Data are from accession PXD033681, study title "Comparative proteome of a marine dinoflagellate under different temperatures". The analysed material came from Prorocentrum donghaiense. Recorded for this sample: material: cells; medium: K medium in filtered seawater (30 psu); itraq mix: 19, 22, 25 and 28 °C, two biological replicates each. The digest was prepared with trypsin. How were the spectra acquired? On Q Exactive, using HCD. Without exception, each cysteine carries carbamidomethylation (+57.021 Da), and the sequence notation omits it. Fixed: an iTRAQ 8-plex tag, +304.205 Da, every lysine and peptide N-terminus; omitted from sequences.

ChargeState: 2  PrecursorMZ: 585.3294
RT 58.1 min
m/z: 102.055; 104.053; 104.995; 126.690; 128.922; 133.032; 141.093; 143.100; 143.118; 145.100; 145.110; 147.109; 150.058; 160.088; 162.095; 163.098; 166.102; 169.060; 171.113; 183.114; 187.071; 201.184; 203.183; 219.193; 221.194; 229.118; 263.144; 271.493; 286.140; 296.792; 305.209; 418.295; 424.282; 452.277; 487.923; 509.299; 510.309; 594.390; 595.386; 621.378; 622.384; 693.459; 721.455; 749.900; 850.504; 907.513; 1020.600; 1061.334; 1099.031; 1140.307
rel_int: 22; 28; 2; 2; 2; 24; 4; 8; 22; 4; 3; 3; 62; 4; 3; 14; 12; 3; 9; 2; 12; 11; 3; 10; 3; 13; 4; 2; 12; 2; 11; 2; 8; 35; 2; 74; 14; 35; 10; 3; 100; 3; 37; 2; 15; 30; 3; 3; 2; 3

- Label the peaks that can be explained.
  y(1) +M (150.06), y(2) +L (263.14), b(1) +F (452.28), b(2) +G (509.30), b(3) +I (622.38), b(4) +V (721.46), b(5) +E (850.50), b(6) +G (907.51), b(7) +L (1020.60), a(1) (424.28), a(3) (594.39), a(4) (693.46), internal GI-CO (143.12), internal EG-H2O (169.06), internal GI (171.11), internal EG (187.07), internal VE (229.12), internal VEG (286.14), imm(E) (102.06), imm(M) (104.05), intact tag (305.21)

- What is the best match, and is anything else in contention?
  FGIVEGLM
Reliability: 0.99
Next best: none

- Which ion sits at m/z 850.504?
  m/z 850.504 is identified as b(5), representing the first 5 residues (FGIVE), charge 1+.